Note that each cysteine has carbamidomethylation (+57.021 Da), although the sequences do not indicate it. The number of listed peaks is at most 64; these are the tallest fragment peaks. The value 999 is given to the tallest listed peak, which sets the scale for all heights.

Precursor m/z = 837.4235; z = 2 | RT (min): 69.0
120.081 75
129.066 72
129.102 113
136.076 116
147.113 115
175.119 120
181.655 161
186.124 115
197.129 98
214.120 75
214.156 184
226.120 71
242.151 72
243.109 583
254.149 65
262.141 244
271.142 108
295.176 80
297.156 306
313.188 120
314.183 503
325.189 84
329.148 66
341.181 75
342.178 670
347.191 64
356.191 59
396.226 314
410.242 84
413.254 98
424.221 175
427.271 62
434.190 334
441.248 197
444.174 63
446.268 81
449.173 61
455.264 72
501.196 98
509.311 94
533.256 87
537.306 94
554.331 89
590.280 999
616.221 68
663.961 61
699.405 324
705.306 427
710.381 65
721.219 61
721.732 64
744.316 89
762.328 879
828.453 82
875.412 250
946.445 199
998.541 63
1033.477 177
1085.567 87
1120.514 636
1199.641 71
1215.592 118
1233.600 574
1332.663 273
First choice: AGNVVLSSAIGN[+0.9840]GVGDDK (confidence 99%)
PTMs: deamidation on N12; Calculated mass: 1672.8268 Da; Precursor error: +3.4 ppm; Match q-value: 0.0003; Protein's organism: Mycobacterium tuberculosis; Measured neutral mass: 1672.832 Da
Fragment ions:
mz,ion
129.07,b2
129.10,y1-H2O
147.11,y1
186.12,NV-CO internal
214.12,NV internal
242.15,AIG internal
243.11,b3
262.14,y2
271.14,GNV internal
313.19,NVV internal
314.18,a4
329.15,GN[+0.9840]GV internal
342.18,b4
413.25,a5
424.22,b5-NH3
434.19,y4
441.25,b5
533.26,y5
537.31,b6-NH3
554.33,b6
590.28,y6
705.31,y7
710.38,b8-H2O
744.32,y8-H2O
762.33,y8
875.41,y9
946.45,y10
1033.48,y11
1120.51,y12
1215.59,y13-H2O
1233.60,y13
1332.66,y14

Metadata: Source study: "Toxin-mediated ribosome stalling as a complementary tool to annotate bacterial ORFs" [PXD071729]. Organism of origin: Mycobacterium tuberculosis H37Rv. Protease: trypsin. MS/MS acquired on Orbitrap Eclipse.